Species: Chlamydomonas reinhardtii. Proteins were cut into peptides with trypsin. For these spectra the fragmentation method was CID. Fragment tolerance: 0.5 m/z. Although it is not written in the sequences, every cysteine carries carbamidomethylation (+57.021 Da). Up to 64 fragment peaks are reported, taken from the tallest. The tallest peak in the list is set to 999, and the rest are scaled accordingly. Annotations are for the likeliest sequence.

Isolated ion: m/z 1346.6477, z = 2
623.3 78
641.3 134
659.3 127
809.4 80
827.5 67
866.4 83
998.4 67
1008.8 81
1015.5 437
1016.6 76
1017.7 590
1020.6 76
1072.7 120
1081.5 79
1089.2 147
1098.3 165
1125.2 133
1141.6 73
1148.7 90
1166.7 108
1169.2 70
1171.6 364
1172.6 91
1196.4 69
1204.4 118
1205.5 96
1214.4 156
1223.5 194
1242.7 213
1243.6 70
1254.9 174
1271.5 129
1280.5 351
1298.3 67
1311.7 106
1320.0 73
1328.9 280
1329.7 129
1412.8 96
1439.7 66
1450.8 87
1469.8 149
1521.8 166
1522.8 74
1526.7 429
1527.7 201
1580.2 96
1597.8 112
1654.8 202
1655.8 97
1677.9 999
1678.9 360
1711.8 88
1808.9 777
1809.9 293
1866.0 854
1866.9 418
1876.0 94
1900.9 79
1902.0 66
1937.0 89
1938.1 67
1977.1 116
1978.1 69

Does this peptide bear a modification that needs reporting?
The answer is no.

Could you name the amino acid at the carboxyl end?
That is aspartate (D).

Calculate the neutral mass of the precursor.
(m/z − 1.00728) × 2 = 2691.281 Da.

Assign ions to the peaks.
1015.5 = y9 | 1171.6 = y10 | 1242.7 = y11 | 1412.8 = y13 | 1469.8 = y14 | 1526.7 = y15 | 1597.8 = y16 | 1654.8 = y17 | 1711.8 = y18 | 1808.9 = y19 | 1866.0 = y20 | 1937.0 = y21 | 1017.7 = y22^2 | 1081.5 = y23^2 | 1125.2 = y24^2 | 1204.4 = y26^2 | 1254.9 = y27^2 | 659.3 = b7 | 827.5 = b9 | 1166.7 = b14 | 1450.8 = b18 | 1521.8 = b19 | 1677.9 = b20 | 1876.0 = b22 | 1977.1 = b23 | 1098.3 = b25^2 | 1141.6 = b26^2 | 1280.5 = b28^2 | 998.4 = y9-NH3 | 1072.7 = y23-H2O^2 | 641.3 = b7-H2O | 809.4 = b9-H2O | 866.4 = b10-H2O | 1020.6 = b12-H2O | 1148.7 = b14-H2O | 1016.6 = y9 isotope | 1172.6 = y10 isotope | 1243.6 = y11 isotope | 1522.8 = b19 isotope | 1527.7 = y15 isotope | 1655.8 = y17 isotope | 1678.9 = b20 isotope | 1809.9 = y19 isotope | 1866.9 = y20 isotope | 1938.1 = y21 isotope | 1978.1 = b23 isotope

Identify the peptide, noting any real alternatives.
ALTASSQPAGPGGAGGGLARPTTAFSYND
Certainty: almost certain
Also possible: none